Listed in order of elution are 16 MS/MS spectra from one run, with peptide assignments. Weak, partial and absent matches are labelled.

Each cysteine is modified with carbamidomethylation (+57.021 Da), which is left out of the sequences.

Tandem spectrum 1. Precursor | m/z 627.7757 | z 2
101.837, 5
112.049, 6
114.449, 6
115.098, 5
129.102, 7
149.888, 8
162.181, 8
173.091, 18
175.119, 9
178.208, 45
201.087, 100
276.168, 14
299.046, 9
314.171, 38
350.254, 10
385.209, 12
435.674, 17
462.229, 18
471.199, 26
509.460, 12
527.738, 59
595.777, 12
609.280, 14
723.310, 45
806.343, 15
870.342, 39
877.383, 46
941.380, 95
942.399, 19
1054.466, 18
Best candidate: AEIAM[+15.9949]NM[+15.9949]GETR
How sure: 99%
Theoretical neutral mass: 1253.5380 Da; Matched intensity: 79%; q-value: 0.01
Peaks accounted for:
173.09 → a2
175.12 → y1
201.09 → b2
276.17 → y2
314.17 → b3
385.21 → b4
435.67 → y7++
462.23 → y4
471.20 → y8++
527.74 → y9++
595.78 → p-CH4SO++
723.31 → y6
806.34 → y7-CH4SO
870.34 → y7
877.38 → y8-CH4SO
941.38 → y8
1054.47 → y9

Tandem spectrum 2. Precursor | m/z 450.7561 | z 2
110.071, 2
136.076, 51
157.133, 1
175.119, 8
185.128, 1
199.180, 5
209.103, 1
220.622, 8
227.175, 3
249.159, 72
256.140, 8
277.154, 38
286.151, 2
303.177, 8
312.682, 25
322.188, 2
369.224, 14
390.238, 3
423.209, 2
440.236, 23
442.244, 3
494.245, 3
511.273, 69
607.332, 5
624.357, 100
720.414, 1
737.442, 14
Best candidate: YLIAHQR
How sure: 50%
Alternatives: YLLAHQR 50%
Peaks accounted for (top candidate):
110.07 → imm. H
136.08 → imm. Y
157.13 → IA-CO internal
175.12 → y1
185.13 → IA internal
199.18 → LI-CO internal
209.10 → AH internal
227.18 → LI internal
249.16 → a2
256.14 → y4++
277.15 → b2
286.15 → y2-NH3
303.18 → y2
312.68 → y5++
322.19 → IAH internal
369.22 → y6++
390.24 → b3
423.21 → y3-NH3
440.24 → y3
442.24 → p-NH3++
494.25 → y4-NH3
511.27 → y4
607.33 → y5-NH3
624.36 → y5
720.41 → y6-NH3
737.44 → y6

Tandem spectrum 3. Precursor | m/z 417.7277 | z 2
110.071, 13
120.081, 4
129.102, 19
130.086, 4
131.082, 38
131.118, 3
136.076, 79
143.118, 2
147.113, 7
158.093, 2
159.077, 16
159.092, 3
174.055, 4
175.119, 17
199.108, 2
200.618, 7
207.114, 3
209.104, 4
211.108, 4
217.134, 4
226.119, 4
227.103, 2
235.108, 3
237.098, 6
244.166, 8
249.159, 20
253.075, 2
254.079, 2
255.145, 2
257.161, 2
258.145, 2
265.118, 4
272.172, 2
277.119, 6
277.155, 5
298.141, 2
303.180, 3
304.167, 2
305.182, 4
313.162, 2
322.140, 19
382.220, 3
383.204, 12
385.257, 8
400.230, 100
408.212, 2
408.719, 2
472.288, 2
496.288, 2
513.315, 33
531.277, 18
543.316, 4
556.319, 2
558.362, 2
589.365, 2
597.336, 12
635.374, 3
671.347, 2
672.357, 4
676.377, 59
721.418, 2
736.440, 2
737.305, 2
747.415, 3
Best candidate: SAYLPQR
How sure: 95%
Theoretical neutral mass: 833.4396 Da; Matched intensity: 69%; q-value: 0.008
Peaks accounted for:
131.08 → a2
136.08 → imm. Y
158.09 → y1-NH3
159.08 → b2
175.12 → y1
207.11 → AY-CO internal
226.12 → PQ internal
235.11 → AY internal
249.16 → YL-CO internal
257.16 → y4++
277.16 → YL internal
303.18 → y2
322.14 → b3
382.22 → y3-H2O
383.20 → y3-NH3
400.23 → y3
408.72 → p-H2O++
496.29 → y4-NH3
513.32 → y4
676.38 → y5
747.42 → y6

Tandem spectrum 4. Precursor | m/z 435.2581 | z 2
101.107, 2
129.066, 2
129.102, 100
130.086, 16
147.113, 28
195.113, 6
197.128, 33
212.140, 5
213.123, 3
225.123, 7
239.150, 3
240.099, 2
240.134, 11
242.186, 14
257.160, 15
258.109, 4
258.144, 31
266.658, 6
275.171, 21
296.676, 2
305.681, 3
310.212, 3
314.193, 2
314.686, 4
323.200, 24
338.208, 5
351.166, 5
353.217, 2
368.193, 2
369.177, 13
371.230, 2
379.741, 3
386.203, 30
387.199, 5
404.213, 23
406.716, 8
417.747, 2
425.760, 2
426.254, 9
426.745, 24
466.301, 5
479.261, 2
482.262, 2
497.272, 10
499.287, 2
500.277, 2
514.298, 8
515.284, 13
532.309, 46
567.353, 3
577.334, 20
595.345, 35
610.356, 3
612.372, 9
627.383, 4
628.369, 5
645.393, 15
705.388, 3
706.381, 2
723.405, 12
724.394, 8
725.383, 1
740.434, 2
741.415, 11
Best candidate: [-17.0265]-QLLKEQK
How sure: 90%
Theoretical neutral mass: 868.5018 Da; Matched intensity: 82%; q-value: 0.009
Peaks accounted for:
101.11 → imm. K
129.10 → y1-H2O
130.09 → y1-NH3
147.11 → y1
197.13 → a2
225.12 → b2
240.10 → EQ-H2O internal
242.19 → LK internal
257.16 → y2-H2O
258.11 → EQ internal
258.14 → y2-NH3
266.66 → y4++
275.17 → y2
310.21 → a3
314.19 → y5-H2O++
314.69 → y5-NH3++
323.20 → y5++
338.21 → b3
371.23 → y6-NH3++
379.74 → y6++
386.20 → y3-H2O
404.21 → y3
426.25 → p-H2O++
426.75 → p-NH3++
466.30 → b4
499.29 → LKEQ internal
514.30 → y4-H2O
515.28 → y4-NH3
532.31 → y4
567.35 → a5
577.33 → b5-H2O
595.35 → b5
627.38 → y5-H2O
628.37 → y5-NH3
645.39 → y5
705.39 → b6-H2O
706.38 → b6-NH3
723.41 → b6

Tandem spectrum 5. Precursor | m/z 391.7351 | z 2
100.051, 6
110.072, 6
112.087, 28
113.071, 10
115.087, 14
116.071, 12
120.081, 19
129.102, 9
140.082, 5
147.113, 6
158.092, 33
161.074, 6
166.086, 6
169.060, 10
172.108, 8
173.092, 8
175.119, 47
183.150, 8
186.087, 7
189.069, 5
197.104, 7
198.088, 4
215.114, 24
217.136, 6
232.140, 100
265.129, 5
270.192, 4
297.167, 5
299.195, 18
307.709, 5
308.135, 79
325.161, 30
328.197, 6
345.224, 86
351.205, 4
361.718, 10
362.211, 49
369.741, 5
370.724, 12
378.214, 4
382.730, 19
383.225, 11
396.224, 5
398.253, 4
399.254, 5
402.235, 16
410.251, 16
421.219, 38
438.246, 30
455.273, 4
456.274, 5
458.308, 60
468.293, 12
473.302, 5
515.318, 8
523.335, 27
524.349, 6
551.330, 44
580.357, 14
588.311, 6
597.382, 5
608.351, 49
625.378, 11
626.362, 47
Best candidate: [-17.0265]-QGRLLGR
How sure: 75%
Peaks accounted for:
112.09 → imm. R-NH3
158.09 → y1-NH3
169.06 → b2
175.12 → y1
215.11 → y2-NH3
232.14 → y2
270.19 → RL internal
297.17 → a3
299.20 → y5-NH3++
307.71 → y5++
308.14 → b3-NH3
325.16 → b3
328.20 → y3-NH3
345.22 → y3
382.73 → p-H2O++
383.23 → p-NH3++
410.25 → a4
421.22 → b4-NH3
438.25 → b4
458.31 → y4
523.34 → a5
551.33 → b5
580.36 → a6
597.38 → y5-NH3
608.35 → b6

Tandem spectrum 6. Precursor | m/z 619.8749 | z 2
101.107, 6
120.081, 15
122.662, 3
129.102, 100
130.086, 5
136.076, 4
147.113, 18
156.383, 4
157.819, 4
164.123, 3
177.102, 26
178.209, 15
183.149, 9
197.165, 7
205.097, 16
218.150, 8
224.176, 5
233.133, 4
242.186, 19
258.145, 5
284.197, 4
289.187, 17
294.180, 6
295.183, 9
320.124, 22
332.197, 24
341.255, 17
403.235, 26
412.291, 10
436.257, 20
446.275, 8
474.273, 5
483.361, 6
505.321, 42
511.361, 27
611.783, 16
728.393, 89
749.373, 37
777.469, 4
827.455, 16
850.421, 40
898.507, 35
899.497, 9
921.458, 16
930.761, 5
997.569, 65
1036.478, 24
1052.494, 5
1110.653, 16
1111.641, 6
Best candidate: KIVAVPLNEQK
How sure: 99%
Theoretical neutral mass: 1237.7394 Da; Matched intensity: 48%; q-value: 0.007
Peaks accounted for:
101.11 → a1
129.10 → y1-H2O
130.09 → y1-NH3
147.11 → y1
224.18 → b2-H2O
242.19 → b2
258.15 → y2-NH3
284.20 → IVA internal
341.26 → b3
412.29 → b4
511.36 → b5
728.39 → y6
827.46 → y7
898.51 → y8
997.57 → y9
1110.65 → y10

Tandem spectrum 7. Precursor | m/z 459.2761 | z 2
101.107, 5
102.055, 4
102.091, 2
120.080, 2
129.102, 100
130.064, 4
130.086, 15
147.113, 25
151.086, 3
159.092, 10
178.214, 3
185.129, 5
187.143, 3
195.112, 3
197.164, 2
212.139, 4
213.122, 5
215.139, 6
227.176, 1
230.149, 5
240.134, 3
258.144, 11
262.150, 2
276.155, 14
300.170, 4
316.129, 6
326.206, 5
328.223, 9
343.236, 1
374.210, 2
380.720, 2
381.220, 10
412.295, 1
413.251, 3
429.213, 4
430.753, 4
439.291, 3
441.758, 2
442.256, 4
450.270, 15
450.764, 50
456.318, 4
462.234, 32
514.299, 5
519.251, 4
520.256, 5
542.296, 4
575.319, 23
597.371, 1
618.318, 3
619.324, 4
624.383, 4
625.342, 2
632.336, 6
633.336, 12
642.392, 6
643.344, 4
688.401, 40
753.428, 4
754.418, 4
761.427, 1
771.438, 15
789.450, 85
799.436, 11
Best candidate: KTLLWEK
How sure: 98%
Theoretical neutral mass: 916.5382 Da; Matched intensity: 84%; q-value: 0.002
Peaks accounted for:
101.11 → a1
102.06 → imm. E
129.10 → y1-H2O
130.09 → y1-NH3
147.11 → y1
159.09 → imm. W
187.14 → TL-CO internal
212.14 → b2-H2O
213.12 → b2-NH3
215.14 → TL internal
227.18 → LL internal
230.15 → b2
258.14 → y2-H2O
276.16 → y2
300.17 → LW internal
316.13 → WE internal
326.21 → b3-NH3
328.22 → TLL internal
343.24 → b3
413.25 → LLW internal
429.21 → LWE internal
439.29 → b4-NH3
450.27 → p-H2O++
450.76 → p-NH3++
456.32 → b4
462.23 → y3
514.30 → TLLW internal
542.30 → LLWE internal
575.32 → y4
624.38 → b5-H2O
642.39 → b5
688.40 → y5
753.43 → b6-H2O
754.42 → b6-NH3
771.44 → b6
789.45 → y6

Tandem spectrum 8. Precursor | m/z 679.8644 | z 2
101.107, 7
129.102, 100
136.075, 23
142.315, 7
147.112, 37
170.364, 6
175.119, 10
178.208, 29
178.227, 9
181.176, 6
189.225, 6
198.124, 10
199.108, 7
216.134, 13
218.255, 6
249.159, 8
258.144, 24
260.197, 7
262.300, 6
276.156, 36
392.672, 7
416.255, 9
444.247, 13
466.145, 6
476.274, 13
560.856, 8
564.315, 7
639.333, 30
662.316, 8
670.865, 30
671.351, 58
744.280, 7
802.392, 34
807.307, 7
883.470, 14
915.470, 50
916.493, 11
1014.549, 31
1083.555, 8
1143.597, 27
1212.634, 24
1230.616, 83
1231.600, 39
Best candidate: KSEVLYYTVEK
How sure: 99%
Theoretical neutral mass: 1357.7129 Da; Matched intensity: 76%; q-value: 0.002
Peaks accounted for:
101.11 → a1
129.10 → y1-H2O
136.08 → imm. Y
147.11 → y1
198.12 → b2-H2O
199.11 → b2-NH3
216.13 → b2
258.14 → y2-H2O
276.16 → y2
444.25 → b4
476.27 → y4
639.33 → y5
670.87 → p-H2O++
671.35 → p-NH3++
802.39 → y6
883.47 → b7
915.47 → y7
1014.55 → y8
1083.56 → b9
1143.60 → y9
1212.63 → b10
1230.62 → y10

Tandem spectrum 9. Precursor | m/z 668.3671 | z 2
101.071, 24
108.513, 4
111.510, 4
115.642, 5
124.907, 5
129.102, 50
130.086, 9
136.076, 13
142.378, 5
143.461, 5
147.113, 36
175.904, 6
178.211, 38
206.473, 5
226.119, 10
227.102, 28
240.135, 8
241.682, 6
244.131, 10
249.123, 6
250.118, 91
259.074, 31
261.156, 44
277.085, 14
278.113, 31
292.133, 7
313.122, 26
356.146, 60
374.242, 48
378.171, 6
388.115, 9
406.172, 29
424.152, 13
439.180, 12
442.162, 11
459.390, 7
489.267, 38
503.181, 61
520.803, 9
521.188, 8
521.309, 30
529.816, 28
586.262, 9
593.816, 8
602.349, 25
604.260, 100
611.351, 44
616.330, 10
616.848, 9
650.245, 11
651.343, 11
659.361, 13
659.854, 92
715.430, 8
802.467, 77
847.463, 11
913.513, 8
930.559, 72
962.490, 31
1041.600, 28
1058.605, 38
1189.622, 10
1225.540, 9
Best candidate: NYQKSLIDLNK
How sure: 99%
Theoretical neutral mass: 1334.7194 Da; Matched intensity: 63%; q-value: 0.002
Peaks accounted for:
101.07 → imm. Q
129.10 → y1-H2O
130.09 → y1-NH3
136.08 → imm. Y
147.11 → y1
244.13 → y2-NH3
250.12 → a2
261.16 → y2
278.11 → b2
374.24 → y3
378.17 → a3
406.17 → b3
489.27 → y4
520.80 → y9-H2O++
521.31 → y9-NH3++
529.82 → y9++
602.35 → y5
611.35 → y10++
659.36 → p-H2O++
659.85 → p-NH3++
715.43 → y6
802.47 → y7
847.46 → b7
930.56 → y8
962.49 → b8
1041.60 → y9-NH3
1058.61 → y9
1189.62 → b10

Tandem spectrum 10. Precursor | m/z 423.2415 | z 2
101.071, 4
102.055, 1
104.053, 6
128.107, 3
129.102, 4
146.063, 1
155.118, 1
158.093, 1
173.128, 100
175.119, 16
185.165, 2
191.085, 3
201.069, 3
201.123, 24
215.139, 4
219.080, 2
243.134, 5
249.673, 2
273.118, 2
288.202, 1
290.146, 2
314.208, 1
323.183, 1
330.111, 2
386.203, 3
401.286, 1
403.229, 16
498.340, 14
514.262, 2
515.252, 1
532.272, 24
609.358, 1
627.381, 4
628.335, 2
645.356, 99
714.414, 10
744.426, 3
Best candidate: TVLELDR
How sure: 95%
Theoretical neutral mass: 844.4654 Da; Matched intensity: 83%; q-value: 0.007
Peaks accounted for:
102.06 → imm. E
158.09 → y1-NH3
173.13 → a2
175.12 → y1
201.12 → b2
215.14 → LE-CO internal
243.13 → LE internal
273.12 → y2-NH3
290.15 → y2
314.21 → b3
323.18 → y5++
386.20 → y3-NH3
403.23 → y3
514.26 → y4-H2O
532.27 → y4
628.34 → y5-NH3
645.36 → y5
744.43 → y6

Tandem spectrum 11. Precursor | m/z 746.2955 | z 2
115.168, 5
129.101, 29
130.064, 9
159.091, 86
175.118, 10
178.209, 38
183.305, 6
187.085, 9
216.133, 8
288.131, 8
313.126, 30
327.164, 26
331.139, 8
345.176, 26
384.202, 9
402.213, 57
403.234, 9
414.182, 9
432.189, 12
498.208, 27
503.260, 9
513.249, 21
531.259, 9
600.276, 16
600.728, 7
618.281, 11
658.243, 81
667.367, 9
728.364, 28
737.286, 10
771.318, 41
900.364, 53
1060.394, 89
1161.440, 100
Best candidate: GSWTCELCCYR
How sure: 99%
Theoretical neutral mass: 1490.5741 Da; Matched intensity: 61%; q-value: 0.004
Peaks accounted for:
159.09 → imm. W
175.12 → y1
288.13 → WT internal
313.13 → b3-H2O
331.14 → b3
432.19 → b4
498.21 → y3
658.24 → y4
737.29 → p-H2O++
771.32 → y5
900.36 → y6
1060.39 → y7
1161.44 → y8

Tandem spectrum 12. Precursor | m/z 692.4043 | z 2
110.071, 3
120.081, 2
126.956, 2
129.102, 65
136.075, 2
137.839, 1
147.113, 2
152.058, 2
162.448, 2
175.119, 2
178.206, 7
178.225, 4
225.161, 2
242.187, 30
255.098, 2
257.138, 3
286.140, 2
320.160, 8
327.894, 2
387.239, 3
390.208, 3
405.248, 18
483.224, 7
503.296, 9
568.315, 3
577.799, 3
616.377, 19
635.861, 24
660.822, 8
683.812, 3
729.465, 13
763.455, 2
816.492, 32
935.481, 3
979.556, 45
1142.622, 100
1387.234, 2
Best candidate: LKYYSIILQSR
How sure: 99%
Theoretical neutral mass: 1382.7922 Da; Matched intensity: 69%; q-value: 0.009
Peaks accounted for:
136.08 → imm. Y
175.12 → y1
225.16 → b2-NH3
242.19 → b2
387.24 → b3-H2O
390.21 → y3
405.25 → b3
503.30 → y4
568.32 → b4
616.38 → y5
635.86 → y10++
729.47 → y6
816.49 → y7
979.56 → y8
1142.62 → y9

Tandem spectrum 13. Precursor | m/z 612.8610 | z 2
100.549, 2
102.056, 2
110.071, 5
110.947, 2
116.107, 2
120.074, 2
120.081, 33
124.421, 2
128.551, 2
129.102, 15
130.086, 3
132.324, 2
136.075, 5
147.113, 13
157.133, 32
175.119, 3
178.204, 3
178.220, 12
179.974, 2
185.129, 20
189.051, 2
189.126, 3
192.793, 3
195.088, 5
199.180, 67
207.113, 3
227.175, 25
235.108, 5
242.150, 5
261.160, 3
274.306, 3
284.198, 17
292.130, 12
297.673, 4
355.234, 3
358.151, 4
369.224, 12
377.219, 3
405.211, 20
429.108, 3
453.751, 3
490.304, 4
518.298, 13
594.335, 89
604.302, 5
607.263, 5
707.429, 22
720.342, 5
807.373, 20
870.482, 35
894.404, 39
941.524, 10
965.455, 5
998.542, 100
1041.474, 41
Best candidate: LIGAYLPQPPR
How sure: 99%
Theoretical neutral mass: 1223.7026 Da; Matched intensity: 60%; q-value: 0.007
Peaks accounted for:
136.08 → imm. Y
175.12 → y1
199.18 → a2
207.11 → AY-CO internal
227.18 → b2
235.11 → AY internal
242.15 → IGA internal
284.20 → b3
292.13 → GAY internal
297.67 → y5++
355.23 → b4
369.22 → y3
405.21 → IGAY internal
490.30 → a5
518.30 → b5
594.34 → y5
707.43 → y6
870.48 → y7
941.52 → y8
998.54 → y9

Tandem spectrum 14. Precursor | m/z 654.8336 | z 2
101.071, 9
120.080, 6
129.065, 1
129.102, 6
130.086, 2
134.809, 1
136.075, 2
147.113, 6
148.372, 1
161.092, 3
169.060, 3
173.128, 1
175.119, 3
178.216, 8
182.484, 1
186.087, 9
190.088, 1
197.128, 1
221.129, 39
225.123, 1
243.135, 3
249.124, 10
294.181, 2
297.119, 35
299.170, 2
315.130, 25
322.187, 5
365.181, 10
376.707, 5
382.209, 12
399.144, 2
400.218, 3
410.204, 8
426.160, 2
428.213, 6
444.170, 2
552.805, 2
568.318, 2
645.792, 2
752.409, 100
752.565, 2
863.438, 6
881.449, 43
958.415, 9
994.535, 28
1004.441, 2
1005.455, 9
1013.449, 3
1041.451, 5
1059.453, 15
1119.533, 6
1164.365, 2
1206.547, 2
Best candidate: EGQIEPSFVFR
How sure: 95%
Theoretical neutral mass: 1307.6510 Da; Matched intensity: 63%; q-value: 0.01
Peaks accounted for:
101.07 → imm. Q
120.08 → imm. F
169.06 → b2-H2O
175.12 → y1
186.09 → GQ internal
225.12 → IE-H2O internal
243.14 → IE internal
297.12 → b3-H2O
299.17 → GQI internal
315.13 → b3
322.19 → y2
376.71 → y6++
400.22 → a4
410.20 → b4-H2O
428.21 → b4
568.32 → y4
752.41 → y6
863.44 → y7-H2O
881.45 → y7
994.54 → y8

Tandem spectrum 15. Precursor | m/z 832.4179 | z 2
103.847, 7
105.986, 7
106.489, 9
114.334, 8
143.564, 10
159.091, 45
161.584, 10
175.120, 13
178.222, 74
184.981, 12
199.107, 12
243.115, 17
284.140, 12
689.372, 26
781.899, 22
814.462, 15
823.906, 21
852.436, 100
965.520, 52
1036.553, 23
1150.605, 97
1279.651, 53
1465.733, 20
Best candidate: TPWENAIYCLAVAR
How sure: 99%
Theoretical neutral mass: 1662.8188 Da; Matched intensity: 75%; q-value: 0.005
Peaks accounted for:
159.09 → imm. W
175.12 → y1
199.11 → b2
284.14 → PW internal
689.37 → y6
781.90 → y13++
823.91 → p-NH3++
852.44 → y7
965.52 → y8
1036.55 → y9
1150.61 → y10
1279.65 → y11
1465.73 → y12

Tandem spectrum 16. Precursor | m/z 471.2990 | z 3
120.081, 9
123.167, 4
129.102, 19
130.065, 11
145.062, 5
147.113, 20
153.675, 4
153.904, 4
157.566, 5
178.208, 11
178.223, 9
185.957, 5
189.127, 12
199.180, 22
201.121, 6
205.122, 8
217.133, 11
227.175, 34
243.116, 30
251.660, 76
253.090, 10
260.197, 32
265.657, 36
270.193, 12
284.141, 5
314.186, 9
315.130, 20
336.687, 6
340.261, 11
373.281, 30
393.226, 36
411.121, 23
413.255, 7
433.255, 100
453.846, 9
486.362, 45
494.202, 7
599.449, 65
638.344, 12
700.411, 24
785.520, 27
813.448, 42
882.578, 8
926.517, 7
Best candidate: LRYPPWLLLLK
How sure: 99%
Theoretical neutral mass: 1410.8751 Da; Matched intensity: 61%; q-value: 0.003
Peaks accounted for:
129.10 → y1-H2O
147.11 → y1
199.18 → LL-CO internal
217.13 → b3++
227.18 → LL internal
260.20 → y2
265.66 → b4++
270.19 → b2
284.14 → PW internal
314.19 → b5++
340.26 → LLL internal
373.28 → y3
413.26 → WLL internal
433.26 → b3
486.36 → y4
599.45 → y5
785.52 → y6
813.45 → b6
882.58 → y7
926.52 → b7

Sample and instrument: Conditions of this sample: run type: standard; material: synthetic tryptic peptide pool. Spectra were acquired by HCD fragmentation; the instrument was Orbitrap Fusion ETD. Sample: chemically synthesised peptides.